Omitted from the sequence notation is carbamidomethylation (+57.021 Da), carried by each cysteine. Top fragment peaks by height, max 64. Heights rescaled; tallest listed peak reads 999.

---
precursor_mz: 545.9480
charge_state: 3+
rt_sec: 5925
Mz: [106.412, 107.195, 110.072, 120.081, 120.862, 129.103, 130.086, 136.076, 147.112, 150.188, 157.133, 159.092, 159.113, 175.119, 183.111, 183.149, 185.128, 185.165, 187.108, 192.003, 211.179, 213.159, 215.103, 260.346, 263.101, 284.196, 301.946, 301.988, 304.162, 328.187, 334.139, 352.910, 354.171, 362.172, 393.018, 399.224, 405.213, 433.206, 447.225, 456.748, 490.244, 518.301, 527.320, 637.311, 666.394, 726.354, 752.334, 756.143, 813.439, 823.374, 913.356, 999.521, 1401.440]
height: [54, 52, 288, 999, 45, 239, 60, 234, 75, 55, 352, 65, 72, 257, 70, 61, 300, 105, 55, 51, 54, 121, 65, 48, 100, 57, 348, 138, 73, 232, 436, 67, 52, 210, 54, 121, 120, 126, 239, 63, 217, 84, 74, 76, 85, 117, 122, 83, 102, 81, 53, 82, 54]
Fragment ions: 175.119 = y1 +R, 304.162 = y2 +E, 490.244 = y3 +W, 637.311 = y4 +F, 752.334 = y5 +D, 823.374 = y6 +A, 726.354 = y11(2+), 185.128 = b2 +AI, 666.394 = b6, 999.521 = b9 +FAD, 157.133 = a2, 334.139 = int. FAD, 447.225 = int. LFAD, 120.081 = immonium F, 159.092 = immonium W
Candidates:
1) AIDRPLFADFWER 99%
Mods: none; Chemical formula: C77H110N20O20; Calculated mass: 1634.8205 Da; Precursor mass error: +1.0 ppm; Explained intensity: 47%; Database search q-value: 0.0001; Order not shown by the fragments: A1-I2, D3-L6

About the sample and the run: Organism(s): Arabidopsis thaliana. Conditions of this sample: strain: Columbia-0; genotype: wild type. Digestion was done with trypsin. Precursors were fragmented using HCD; instrument: Q Exactive HF.